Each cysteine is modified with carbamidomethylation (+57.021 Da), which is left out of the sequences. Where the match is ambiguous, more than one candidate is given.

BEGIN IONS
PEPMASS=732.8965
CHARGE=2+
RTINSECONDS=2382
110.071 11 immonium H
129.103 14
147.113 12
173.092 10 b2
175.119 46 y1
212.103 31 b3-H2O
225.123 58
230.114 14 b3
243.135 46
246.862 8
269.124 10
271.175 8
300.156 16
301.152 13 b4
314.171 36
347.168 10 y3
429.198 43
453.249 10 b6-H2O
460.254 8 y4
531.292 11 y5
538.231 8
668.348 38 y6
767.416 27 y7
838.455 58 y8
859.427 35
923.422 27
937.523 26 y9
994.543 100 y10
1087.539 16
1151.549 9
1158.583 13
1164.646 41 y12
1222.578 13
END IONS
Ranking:
1. ATGAGLGVAVHAIGDR: 0.99
Molecular formula: C62H105N21O20 | Calculated monoisotopic mass: 1463.7845 Da | Precursor error: -4.1 ppm | Matched intensity: 55% | Bond coverage: 12 of 15 | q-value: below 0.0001 | Measured neutral mass: 1463.778 Da | Order taken from the database: A1-T2, G5-L6, G14-D15

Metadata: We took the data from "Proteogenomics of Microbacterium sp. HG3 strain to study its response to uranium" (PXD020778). Organism: Microbacterium sp. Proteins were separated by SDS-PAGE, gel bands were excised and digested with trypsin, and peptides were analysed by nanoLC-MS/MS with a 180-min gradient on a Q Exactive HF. Experimental condition: strain: HG3. Digest: trypsin. MS/MS acquired on Q Exactive HF.